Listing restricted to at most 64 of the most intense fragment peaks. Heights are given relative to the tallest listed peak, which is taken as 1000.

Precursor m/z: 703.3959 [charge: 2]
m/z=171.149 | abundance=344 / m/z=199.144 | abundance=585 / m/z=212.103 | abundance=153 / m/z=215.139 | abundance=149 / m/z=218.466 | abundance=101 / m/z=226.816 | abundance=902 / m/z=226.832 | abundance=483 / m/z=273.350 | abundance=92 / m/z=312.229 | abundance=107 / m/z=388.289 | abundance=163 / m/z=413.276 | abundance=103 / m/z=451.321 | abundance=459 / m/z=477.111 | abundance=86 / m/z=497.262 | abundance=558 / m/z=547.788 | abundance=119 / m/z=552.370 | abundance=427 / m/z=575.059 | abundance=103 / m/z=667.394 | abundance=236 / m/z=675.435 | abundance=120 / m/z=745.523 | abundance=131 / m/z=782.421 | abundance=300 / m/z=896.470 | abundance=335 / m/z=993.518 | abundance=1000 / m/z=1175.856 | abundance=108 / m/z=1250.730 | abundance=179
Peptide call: VVLTPNDDTK(tmtpro)
Certainty: firm
Elemental formula: C55[13C]7H105N13[15N]2O21 | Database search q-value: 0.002 | Organism: Bdellovibrio bacteriovorus | Measured neutral mass: 1404.777 Da
Peak labels: 171.15 is a2; 199.14 is b2; 212.10 is int(PN); 215.14 is int(LT); 312.23 is b3; 413.28 is b4; 451.32 is y1; 497.26 is y6^2+; 547.79 is y7^2+; 552.37 is y2; 667.39 is y3; 782.42 is y4; 896.47 is y5; 993.52 is y6

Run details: The peptides result from digestion with trypsin. The instrument in this experiment was Orbitrap Fusion Lumos.